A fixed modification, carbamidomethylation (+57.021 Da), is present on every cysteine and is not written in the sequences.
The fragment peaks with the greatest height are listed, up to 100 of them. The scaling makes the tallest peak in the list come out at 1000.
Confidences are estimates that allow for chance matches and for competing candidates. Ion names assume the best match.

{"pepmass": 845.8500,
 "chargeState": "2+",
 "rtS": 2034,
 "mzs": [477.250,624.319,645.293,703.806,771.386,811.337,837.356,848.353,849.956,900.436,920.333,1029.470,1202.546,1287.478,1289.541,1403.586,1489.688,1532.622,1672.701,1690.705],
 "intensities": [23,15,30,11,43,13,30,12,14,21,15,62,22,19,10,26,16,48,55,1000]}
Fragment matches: y4 at 477.250; y5 at 624.319; y6 at 771.386; parent-NH3^2+ at 837.356; y7 at 900.436; b8 at 920.333; y8 at 1029.470; y11 at 1403.586; y12 at 1532.622; parent at 1690.705
ID: ASEDCVEEFFHLAH - 0.99
PTMs: only the fixed ones
Matched intensity: 86%
Bonds covered: 7 of 13
Protein: Cytochrome b-c1 complex subunit 6, mitochondrial (PDIGIT_LOCUS3553, A0A9W4U6W7)
Organism: Periconia digitata
Order not shown by the fragments: A1-S2, D4-V6, H11-H14

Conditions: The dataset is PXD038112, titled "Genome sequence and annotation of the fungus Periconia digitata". This one is from Periconia digitata. The digest was prepared with trypsin. Data acquired on timsTOF Pro.